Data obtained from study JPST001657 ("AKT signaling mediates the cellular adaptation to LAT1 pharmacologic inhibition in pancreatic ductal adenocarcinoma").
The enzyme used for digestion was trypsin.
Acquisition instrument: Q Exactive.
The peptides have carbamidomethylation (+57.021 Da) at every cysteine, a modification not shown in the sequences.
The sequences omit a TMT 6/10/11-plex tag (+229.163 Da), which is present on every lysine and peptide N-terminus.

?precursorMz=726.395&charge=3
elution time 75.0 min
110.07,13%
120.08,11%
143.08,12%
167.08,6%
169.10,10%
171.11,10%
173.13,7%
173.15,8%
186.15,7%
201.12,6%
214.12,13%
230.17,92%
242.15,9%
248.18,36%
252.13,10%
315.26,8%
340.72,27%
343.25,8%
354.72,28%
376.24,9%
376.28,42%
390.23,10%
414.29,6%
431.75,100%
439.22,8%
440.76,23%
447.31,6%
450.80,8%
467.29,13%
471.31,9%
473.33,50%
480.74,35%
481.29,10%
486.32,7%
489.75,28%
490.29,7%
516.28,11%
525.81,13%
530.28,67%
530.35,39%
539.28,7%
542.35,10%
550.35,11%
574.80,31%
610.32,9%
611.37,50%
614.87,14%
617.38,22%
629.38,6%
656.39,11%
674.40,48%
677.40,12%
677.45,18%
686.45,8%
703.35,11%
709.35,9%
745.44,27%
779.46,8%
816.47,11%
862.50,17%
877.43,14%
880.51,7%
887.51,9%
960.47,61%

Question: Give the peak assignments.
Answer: y1 +K 376.28, y2 +P 473.33, y3 +G 530.35, y4 +S 617.38, y5 +G 674.40, y6 +A 745.44, y7 +A 816.47, y8 +A 887.51, b1 +L 343.25, b2 +A 414.29, b3 +G 471.31, b4 +A 542.35, b5 +S[Phospho] 709.35, b7 +PA 877.43, y5-H2O 656.39, b5-H3PO4 611.37, b7-H3PO4 779.46, b8-H3PO4 880.51, b8-H2O 960.47, a1 315.26, int AAA 214.12, int VAA 242.15, cleaved tag 230.17

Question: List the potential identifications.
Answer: LAGAS[Phospho]PATVAAAAAAGSGPK (confident, 99%)